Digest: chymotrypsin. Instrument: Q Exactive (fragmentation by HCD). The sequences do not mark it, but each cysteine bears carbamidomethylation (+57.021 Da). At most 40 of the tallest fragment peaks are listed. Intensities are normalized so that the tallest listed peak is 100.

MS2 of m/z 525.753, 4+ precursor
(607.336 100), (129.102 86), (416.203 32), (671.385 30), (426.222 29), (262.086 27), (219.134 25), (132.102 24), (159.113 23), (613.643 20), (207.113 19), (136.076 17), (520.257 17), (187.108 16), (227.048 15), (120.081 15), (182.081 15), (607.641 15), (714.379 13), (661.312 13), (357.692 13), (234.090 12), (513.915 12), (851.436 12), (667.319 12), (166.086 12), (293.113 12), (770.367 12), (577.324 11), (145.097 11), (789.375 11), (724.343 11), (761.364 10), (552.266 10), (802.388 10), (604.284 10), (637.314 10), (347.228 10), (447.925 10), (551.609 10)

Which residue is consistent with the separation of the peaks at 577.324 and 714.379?
The spacing of 137.055 matches histidine (H), whose residue mass is 137.059.

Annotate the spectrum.
132.102 [y1], 219.134 [y2], 234.090 [a2], 262.086 [b2], 347.228 [y3], 357.692 [y6++], 426.222 [y7++], 513.915 [y13+++], 551.609 [y14+++], 552.266 [y9++], 577.324 [y5], 613.643 [y16+++], 637.314 [y11++], 714.379 [y6], 761.364 [y13-H2O++], 770.367 [y13++], 851.436 [y7]

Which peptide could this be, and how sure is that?
TCSVLHEGLHN(+0.98)HHTEKSL (confidence 0.95)

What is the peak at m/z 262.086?
Ion: b2. m/z: 262.086. Corresponds to the first 2 residues (TC), charge 1+.